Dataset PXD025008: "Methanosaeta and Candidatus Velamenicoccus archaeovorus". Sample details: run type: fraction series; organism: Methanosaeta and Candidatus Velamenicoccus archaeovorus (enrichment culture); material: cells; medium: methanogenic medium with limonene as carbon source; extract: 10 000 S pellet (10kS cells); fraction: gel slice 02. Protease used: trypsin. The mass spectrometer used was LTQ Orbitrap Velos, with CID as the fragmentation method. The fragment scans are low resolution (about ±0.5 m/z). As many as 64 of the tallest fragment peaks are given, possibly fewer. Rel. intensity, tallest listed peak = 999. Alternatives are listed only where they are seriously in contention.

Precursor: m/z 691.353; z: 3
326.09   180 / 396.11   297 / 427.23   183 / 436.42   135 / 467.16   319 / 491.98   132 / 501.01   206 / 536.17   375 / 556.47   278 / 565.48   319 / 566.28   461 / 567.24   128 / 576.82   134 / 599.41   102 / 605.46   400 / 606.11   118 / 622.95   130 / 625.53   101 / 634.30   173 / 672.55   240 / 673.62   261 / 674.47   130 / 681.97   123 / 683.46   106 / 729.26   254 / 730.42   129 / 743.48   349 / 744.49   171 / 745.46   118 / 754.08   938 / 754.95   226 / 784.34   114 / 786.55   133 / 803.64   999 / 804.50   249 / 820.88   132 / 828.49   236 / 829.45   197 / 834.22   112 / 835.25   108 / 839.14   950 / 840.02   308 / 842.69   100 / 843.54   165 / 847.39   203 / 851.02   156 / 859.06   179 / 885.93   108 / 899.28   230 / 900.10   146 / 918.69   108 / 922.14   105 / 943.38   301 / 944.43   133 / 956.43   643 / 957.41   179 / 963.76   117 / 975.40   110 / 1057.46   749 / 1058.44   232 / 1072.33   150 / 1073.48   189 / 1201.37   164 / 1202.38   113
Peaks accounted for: 743.48 y6, 436.42 y7^2+, 501.01 y8^2+, 565.48 y9^2+, 622.95 y10^2+, 672.55 y11^2+, 754.08 y12^2+, 803.64 y13^2+, 536.17 y13^3+, 839.14 y14^2+, 605.46 y15^3+, 396.11 b3, 467.16 b4, 566.28 b5, 729.26 b6, 828.49 b7, 943.38 b8, 1072.33 b9, 786.55 b13^2+, 963.76 b16^2+, 567.24 b5 isotope, 730.42 b6 isotope, 744.49 y6 isotope, 944.43 b8 isotope
Proposed peptide: (pyro)-QFHAVYVDEEKNQLIQK
Reliability: 99%
Close rivals: none in contention
Modified residues: cyclisation to pyroglutamate on the N-terminus; Matched intensity: 51%; Measured neutral mass: 2071.037 Da